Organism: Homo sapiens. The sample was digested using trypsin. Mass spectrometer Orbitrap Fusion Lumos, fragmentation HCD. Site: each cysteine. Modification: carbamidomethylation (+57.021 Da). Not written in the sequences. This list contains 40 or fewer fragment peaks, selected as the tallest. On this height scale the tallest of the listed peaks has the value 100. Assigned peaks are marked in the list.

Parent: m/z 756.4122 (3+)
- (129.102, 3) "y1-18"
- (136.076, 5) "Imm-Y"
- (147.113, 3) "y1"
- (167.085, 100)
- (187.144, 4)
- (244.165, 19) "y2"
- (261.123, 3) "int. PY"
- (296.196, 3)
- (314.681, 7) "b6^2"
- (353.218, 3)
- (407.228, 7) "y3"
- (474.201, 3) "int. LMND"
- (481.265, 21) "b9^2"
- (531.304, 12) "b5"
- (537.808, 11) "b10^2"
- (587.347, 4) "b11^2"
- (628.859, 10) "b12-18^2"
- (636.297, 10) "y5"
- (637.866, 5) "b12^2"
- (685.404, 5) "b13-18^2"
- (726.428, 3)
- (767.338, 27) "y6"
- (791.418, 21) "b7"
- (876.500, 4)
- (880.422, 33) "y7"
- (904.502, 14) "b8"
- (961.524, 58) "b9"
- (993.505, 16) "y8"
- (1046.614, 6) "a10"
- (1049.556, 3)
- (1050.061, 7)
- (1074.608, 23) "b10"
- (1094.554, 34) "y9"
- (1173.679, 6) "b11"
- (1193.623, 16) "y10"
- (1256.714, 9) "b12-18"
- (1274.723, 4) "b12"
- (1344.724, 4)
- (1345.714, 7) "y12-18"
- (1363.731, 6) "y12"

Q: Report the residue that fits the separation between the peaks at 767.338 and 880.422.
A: That is a gap of 113.084, so it matches leucine or isoleucine (L/I) (residue mass 113.084).

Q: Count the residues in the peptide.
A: It has 20 residues.

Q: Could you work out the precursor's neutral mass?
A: 2266.215 Da; that is (m/z − 1.00728) times 3.

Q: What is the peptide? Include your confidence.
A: ARGFVPYIGIVTILMNDYPK, 99%

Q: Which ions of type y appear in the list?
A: y1, y2, y3, y5, y6, y7, y8, y9, y10 and y12.